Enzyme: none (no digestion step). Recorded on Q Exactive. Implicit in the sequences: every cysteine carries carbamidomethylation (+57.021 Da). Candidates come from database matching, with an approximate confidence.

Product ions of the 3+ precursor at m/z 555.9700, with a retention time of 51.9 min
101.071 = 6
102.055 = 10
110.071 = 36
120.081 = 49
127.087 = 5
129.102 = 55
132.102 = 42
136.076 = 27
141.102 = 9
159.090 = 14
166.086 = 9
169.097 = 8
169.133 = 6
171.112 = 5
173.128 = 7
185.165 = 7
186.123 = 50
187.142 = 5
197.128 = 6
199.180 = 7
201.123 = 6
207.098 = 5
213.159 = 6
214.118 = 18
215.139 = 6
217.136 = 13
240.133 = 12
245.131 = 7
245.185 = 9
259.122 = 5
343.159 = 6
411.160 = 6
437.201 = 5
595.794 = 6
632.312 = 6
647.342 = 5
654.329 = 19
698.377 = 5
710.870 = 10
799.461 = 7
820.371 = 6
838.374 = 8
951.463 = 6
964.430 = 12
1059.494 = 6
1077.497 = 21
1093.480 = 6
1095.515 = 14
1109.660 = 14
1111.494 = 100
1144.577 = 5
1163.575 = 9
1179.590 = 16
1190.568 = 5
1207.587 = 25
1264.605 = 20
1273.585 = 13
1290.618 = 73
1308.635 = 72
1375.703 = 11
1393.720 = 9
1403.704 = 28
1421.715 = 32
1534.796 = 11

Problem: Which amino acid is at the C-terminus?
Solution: L/I, that is, leucine or isoleucine.

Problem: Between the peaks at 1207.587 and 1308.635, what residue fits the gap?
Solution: The residue mass of threonine (T) is 101.048, which matches the gap of 101.048.

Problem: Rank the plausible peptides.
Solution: NVEKINGEWHTIIL
Conf.: very high
Alternatives: n/a

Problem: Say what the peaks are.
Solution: imm. E at 102.055 | imm. H at 110.071 | y1 at 132.102 | imm. W at 159.090 | a2 at 186.123 | int TI-CO at 187.142 | int TI-H2O at 197.128 | b2 at 214.118 | int TI at 215.139 | y2 at 245.185 | b3 at 343.159 | b6 at 698.377 | a10 at 1179.590 | b10-NH3 at 1190.568 | b10 at 1207.587 | b11-H2O at 1290.618 | b11 at 1308.635 | a12 at 1393.720 | b12-H2O at 1403.704 | b12 at 1421.715 | b13 at 1534.796